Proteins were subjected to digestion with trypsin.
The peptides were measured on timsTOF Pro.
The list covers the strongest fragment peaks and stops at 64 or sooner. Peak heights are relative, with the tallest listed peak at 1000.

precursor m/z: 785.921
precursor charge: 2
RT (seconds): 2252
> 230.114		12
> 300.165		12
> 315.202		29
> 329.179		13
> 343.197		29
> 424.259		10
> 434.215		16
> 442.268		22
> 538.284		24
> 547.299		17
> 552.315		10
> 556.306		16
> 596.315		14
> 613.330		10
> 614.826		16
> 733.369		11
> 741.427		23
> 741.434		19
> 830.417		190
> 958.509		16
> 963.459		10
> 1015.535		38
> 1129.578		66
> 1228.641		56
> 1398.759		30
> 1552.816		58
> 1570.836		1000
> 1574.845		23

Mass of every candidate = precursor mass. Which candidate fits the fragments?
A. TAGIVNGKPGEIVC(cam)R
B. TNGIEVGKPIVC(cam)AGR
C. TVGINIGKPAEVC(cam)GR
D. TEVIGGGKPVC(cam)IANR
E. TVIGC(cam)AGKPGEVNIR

Result: A, TAGIVNGKPGEIVC(cam)R.

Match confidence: almost certain
Identified fragments: b3 = 230.114, internal-NGK = 300.165, a4 = 315.202, b4 = 343.197, b5-H2O = 424.259, y3 = 434.215, b5 = 442.268, y4 = 547.299, b6 = 556.306, b7-NH3 = 596.315, b7 = 613.330, y11++ = 614.826, y6 = 733.369, b8 = 741.427, y7 = 830.417, y8 = 958.509, y9 = 1015.535, y10 = 1129.578, y11 = 1228.641, y13 = 1398.759, p = 1570.836